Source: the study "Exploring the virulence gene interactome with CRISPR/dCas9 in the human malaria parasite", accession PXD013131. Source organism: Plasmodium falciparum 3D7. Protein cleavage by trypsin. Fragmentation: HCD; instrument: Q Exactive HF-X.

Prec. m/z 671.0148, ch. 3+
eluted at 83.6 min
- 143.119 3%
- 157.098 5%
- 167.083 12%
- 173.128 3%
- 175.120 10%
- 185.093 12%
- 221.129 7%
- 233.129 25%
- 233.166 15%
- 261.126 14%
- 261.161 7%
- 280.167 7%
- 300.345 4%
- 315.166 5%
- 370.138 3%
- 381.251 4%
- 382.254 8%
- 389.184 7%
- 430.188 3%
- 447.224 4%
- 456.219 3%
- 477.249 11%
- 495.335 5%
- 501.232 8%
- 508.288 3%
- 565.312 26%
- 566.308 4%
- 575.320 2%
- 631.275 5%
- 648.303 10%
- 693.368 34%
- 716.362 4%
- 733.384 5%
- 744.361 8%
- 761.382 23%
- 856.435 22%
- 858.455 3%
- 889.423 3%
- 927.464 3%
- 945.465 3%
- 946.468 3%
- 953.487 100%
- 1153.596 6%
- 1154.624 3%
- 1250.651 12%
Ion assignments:
175.120	y1
508.288	y4
565.312	y5
693.368	y6
856.435	y7
953.487	y8
477.249	y8^2+
1153.596	y10
1250.651	y11
261.161	b2
447.224	b4
648.303	b6
761.382	b7
945.465	b9
631.275	b6-NH3
744.361	b7-NH3
927.464	b9-H2O
233.166	a2
157.098	PS-CO internal
167.083	PS-H2O internal
185.093	PS internal
233.129	PY-CO internal
261.126	PY internal
315.166	SNI internal
389.184	PYQ internal
946.468	b9 13C
Suggested sequence: FLADSNIPSIPYQGFSVR 99%
PTMs: none
Chemical formula: C93H139N23O27
Theoretical neutral mass: 2010.0211 Da
Bonds covered: 12 of 17
Protein match: Rhoptry neck protein 3 (PF3D7_1252100, Q8I4R5)